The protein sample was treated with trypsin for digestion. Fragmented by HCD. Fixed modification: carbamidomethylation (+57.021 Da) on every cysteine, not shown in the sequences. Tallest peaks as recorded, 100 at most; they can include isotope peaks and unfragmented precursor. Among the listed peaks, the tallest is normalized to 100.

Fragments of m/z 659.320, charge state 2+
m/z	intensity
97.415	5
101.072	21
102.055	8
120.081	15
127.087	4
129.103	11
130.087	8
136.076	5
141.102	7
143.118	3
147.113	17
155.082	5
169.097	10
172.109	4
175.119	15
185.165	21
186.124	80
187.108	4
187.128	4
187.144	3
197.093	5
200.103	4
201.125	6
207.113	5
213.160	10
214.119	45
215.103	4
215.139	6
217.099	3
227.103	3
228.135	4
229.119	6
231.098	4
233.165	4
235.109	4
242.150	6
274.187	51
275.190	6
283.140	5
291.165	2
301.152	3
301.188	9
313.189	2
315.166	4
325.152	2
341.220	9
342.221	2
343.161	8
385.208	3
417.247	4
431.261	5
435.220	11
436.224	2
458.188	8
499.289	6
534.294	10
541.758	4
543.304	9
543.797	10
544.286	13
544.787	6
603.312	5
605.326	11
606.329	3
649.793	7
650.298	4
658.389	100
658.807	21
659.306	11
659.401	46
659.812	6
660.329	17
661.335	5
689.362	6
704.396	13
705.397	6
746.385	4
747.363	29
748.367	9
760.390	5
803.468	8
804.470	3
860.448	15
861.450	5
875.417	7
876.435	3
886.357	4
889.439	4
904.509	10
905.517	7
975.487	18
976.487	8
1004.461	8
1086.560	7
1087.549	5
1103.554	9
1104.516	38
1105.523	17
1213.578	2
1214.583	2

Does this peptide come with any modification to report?
Yes. The peptide carries the following: deamidation on Q11.

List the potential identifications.
NVEDLSGGELQ(deam)R
Confidence: almost certain

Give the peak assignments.
y1 at 175.119, y3 at 417.247, y5 at 603.312, y7 at 747.363, y8 at 860.448, y10 at 1104.516, b2 at 214.119, b3 at 343.161, b4 at 458.188, b2-17 at 197.093, b3-18 at 325.152, a2 at 186.124, a3 at 315.166, E immonium at 102.055, a2 M+1 at 187.128, y7 M+1 at 748.367, y8 M+1 at 861.450, y10 M+1 at 1105.523

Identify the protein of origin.
ATP-binding cassette sub-family E member 1 (ABCE1, P61221), residues 213 to 224.

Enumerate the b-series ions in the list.
b2, b3 and b4.